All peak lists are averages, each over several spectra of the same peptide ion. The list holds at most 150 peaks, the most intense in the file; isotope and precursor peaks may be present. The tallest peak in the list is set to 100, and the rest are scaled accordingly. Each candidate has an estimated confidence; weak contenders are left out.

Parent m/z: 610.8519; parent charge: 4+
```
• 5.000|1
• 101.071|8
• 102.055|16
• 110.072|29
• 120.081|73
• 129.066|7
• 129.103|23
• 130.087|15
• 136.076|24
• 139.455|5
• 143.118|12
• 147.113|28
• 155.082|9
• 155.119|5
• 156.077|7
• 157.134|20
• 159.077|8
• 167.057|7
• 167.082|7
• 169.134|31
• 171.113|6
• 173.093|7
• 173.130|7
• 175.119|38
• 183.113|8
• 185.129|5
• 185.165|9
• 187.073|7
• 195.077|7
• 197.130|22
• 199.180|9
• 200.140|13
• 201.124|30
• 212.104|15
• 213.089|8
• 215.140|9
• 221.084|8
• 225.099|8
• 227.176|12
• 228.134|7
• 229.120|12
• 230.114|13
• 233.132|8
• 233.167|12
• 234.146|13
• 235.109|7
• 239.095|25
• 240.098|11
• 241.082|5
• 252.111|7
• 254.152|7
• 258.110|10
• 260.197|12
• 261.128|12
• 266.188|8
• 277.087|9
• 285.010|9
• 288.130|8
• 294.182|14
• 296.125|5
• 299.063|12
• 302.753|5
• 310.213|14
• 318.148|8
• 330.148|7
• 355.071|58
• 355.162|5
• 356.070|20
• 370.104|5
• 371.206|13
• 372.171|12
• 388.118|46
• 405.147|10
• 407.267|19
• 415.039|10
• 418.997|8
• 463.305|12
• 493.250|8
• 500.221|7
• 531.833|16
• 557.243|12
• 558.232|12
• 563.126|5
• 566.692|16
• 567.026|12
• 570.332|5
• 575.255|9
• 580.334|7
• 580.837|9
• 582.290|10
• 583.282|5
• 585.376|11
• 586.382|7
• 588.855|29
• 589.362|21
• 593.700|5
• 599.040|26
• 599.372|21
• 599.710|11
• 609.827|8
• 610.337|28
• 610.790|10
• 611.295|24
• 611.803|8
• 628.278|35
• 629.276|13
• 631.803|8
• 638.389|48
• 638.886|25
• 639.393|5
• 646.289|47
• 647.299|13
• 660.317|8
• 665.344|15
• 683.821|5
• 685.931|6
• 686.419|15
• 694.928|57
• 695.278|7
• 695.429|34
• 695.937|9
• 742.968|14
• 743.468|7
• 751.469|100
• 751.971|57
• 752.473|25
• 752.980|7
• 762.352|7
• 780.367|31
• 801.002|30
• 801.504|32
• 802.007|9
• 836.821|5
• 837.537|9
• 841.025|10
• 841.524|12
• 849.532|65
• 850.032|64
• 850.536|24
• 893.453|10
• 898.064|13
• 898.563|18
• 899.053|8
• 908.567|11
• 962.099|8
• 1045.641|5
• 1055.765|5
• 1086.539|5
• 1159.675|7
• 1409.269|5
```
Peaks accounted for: {"175.12": "y(1) +R", "585.38": "y(5)", "463.31": "y(8)^2 +ALR", "531.83": "y(9)^2 +H", "588.86": "y(10)^2 +N", "638.39": "y(11)^2 +V", "694.93": "y(12)^2 +L", "751.47": "y(13)^2 +L", "801.00": "y(14)^2 +V", "849.53": "y(15)^2 +P", "566.69": "y(15)^3", "898.06": "y(16)^2 +P", "599.04": "y(16)^3", "962.10": "y(18)^2 +GA", "258.11": "b(2) +QE", "405.15": "b(3) +M(ox)", "575.26": "b(5) +LG", "646.29": "b(6) +A", "837.54": "y(7)-NH3", "908.57": "y(8)-NH3", "1045.64": "y(9)-NH3", "1159.68": "y(10)-NH3", "580.33": "y(10)-NH3^2", "685.93": "y(12)-H2O^2", "686.42": "y(12)-NH3^2", "742.97": "y(13)-NH3^2", "841.03": "y(15)-NH3^2", "241.08": "b(2)-NH3", "388.12": "b(3)-NH3", "500.22": "b(4)-H2O", "557.24": "b(5)-H2O", "558.23": "b(5)-NH3", "582.29": "b(6)-CH4SO", "628.28": "b(6)-H2O", "101.07": "a(1)", "230.11": "a(2)", "129.07": "internal GA", "143.12": "internal LG-CO", "157.13": "internal AL-CO", "169.13": "internal PV-CO", "171.11": "internal LG", "173.13": "internal LS-CO", "183.11": "internal LS-H2O", "185.13": "internal AL", "197.13": "internal PV", "199.18": "internal LL-CO", "201.12": "internal LS", "227.18": "internal LL", "233.13": "internal M(ox)L-CO", "252.11": "internal NH", "261.13": "internal M(ox)L", "277.09": "internal EM(ox)", "294.18": "internal PPV", "310.21": "internal PVL", "318.15": "internal M(ox)LG", "407.27": "internal PPVL", "102.06": "immonium E", "110.07": "immonium H", "567.03": "y(15)^3 isotope", "580.84": "y(10)-NH3^2 isotope", "586.38": "y(5) isotope", "589.36": "y(10)^2 isotope", "599.37": "y(16)^3 isotope", "599.71": "y(16)^3 2nd isotope", "629.28": "b(6)-H2O isotope", "638.89": "y(11)^2 isotope", "639.39": "y(11)^2 2nd isotope", "647.30": "b(6) isotope", "695.43": "y(12)^2 isotope", "695.94": "y(12)^2 2nd isotope", "743.47": "y(13)-NH3^2 isotope", "751.97": "y(13)^2 isotope", "752.47": "y(13)^2 2nd isotope", "752.98": "y(13)^2 3rd isotope", "801.50": "y(14)^2 isotope", "802.01": "y(14)^2 2nd isotope", "841.52": "y(15)-NH3^2 isotope", "850.03": "y(15)^2 isotope", "850.54": "y(15)^2 2nd isotope", "898.56": "y(16)^2 isotope", "899.05": "y(16)^2 2nd isotope"}
Possible sequences:
1. QEM(ox)LGAPPVLLVNHALRPLLSR: 0.99
PTMs: oxidation on M3; Chemical formula: C109H186N32O29S; Monoisotopic mass: 2439.3784 Da; Intensity explained: 65%; Backbone bonds with an ion: 15 of 21; Organism: Escherichia coli

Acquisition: Sample from Escherichia coli. Note that fragmentation was by HCD.